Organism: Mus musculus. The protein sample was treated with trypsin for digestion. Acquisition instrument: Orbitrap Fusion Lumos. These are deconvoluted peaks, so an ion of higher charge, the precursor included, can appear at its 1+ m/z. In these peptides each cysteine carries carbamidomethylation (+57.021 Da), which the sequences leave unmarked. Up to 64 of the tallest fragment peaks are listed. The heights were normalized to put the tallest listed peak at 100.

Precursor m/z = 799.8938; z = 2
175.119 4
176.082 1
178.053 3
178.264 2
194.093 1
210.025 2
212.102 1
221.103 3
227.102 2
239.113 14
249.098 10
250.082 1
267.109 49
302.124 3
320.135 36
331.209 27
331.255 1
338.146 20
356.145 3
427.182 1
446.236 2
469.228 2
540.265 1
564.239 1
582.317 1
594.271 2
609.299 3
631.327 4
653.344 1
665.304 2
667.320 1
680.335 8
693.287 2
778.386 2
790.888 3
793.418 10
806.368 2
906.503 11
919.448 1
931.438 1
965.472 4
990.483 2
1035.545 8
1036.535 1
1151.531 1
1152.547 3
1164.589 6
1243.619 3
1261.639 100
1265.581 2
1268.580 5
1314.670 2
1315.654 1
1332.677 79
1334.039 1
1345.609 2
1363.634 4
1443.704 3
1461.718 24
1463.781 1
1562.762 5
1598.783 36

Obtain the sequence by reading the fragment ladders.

Precursor record: m/z 799.8938 | charge 2+ | neutral mass 1597.773 Da.

From a start of water plus a proton (19.018), the y ions read from the C-terminal end:
y1 175.119: +156.101 = R
y ion 331.209: +156.090 = perhaps R, or G + V (order unknown)
y ion 446.236: +115.027 = D
y ion 609.299: +163.063 = Y
y ion 680.335: +71.036 = A
y ion 793.418: +113.083 = L/I
y ion 906.503: +113.085 = L/I
y ion 1035.545: +129.042 = E
y ion 1164.589: +129.044 = E
y ion 1261.639: +97.050 = P
y ion 1332.677: +71.038 = A
y ion 1461.718: +129.041 = E
Subtract the last y ion from the whole peptide (MH+): 137.06 = H

Stepping through the b ions from the N-terminus, beginning from a proton (1.007):
b2 267.109: +266.102 = perhaps E + H (order unknown)
b3 338.146: +71.037 = A
b5 564.239: +226.093 = perhaps E + P (order unknown)
b6 693.287: +129.048 = E
b7 806.368: +113.081 = L/I
b8 919.448: +113.080 = L/I
b9 990.483: +71.035 = A
b11 1268.580: +278.097 = perhaps D + Y, or F + M (order unknown)
From the end of the b ladder to the whole peptide (MH+, less water): 312.19 = a mass that would fit R + R

So far the sequence reads HEAPEELLAYD{156.090}R, with masses in place of the unread parts. Any L could be I.

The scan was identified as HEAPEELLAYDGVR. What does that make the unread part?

156.090 = GV (calculated 156.090)
Whole peptide: calculated 1597.774 Da, measured 1597.773.

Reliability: firm
Fragment ions: 175.12: y1, 227.10: internal-PE, 239.11: a2, 249.10: b2-18, 267.11: b2, 320.14: b3-18, 331.21: y3, 338.15: b3, 356.15: internal-PEE, 427.18: internal-EAPE, 446.24: y4, 469.23: internal-PEEL, 564.24: b5, 582.32: internal-PEELL, 609.30: y5, 631.33: y11^2, 680.34: y6, 693.29: b6, 790.89: prec-18^2, 793.42: y7, 806.37: b7, 906.50: y8, 919.45: b8, 990.48: b9, 1035.55: y9, 1164.59: y10, 1243.62: y11-18, 1261.64: y11, 1268.58: b11, 1314.67: y12-18, 1315.65: y12-17, 1332.68: y12, 1443.70: y13-18, 1461.72: y13, 1598.78: prec